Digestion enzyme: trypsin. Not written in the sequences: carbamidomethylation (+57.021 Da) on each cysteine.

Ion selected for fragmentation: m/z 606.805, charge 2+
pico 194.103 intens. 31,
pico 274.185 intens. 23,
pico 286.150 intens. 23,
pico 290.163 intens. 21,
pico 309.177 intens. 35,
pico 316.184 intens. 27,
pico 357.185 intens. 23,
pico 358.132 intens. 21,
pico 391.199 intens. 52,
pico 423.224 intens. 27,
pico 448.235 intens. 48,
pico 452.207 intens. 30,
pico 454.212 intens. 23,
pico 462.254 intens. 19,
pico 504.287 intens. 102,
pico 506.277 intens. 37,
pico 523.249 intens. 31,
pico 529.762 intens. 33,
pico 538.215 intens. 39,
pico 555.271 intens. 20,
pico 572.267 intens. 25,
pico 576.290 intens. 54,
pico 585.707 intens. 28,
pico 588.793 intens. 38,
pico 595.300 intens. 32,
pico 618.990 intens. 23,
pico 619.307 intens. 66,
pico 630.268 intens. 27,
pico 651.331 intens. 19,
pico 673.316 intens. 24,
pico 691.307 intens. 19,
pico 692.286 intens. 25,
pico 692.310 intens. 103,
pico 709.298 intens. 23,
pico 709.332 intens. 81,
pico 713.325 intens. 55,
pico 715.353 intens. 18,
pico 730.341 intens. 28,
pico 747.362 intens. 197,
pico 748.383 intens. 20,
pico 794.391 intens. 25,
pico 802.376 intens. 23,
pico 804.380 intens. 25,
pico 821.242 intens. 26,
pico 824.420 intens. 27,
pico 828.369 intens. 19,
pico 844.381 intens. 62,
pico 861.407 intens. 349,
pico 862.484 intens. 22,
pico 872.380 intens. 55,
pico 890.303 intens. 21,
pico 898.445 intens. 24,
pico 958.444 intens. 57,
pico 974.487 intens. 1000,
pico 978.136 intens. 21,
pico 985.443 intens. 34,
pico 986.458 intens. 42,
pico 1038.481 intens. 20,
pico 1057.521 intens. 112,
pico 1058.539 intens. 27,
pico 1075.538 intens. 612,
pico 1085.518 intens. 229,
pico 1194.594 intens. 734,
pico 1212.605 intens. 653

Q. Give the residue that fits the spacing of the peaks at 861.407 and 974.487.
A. Delta = 113.080; match: leucine or isoleucine (L/I) (residue mass 113.084).

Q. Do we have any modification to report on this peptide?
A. No reportable modification.

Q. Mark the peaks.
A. y3 391.199; y4 504.287; y5 619.307; y6 747.362; y7 861.407; y8 974.487; y9 1075.538; b6 709.332; b9 1038.481; y2-H2O 286.150; y6-NH3 730.341; y7-NH3 844.381; y9-H2O 1057.521; y9-NH3^2 529.762; b4-H2O 448.235; b5-H2O 576.290; b6-H2O 691.307; b6-NH3 692.310; precursor 1212.605

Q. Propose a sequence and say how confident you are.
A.
* HTLNQDISER (very strong)

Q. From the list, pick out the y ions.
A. y3, y4, y5, y6, y7, y8 and y9.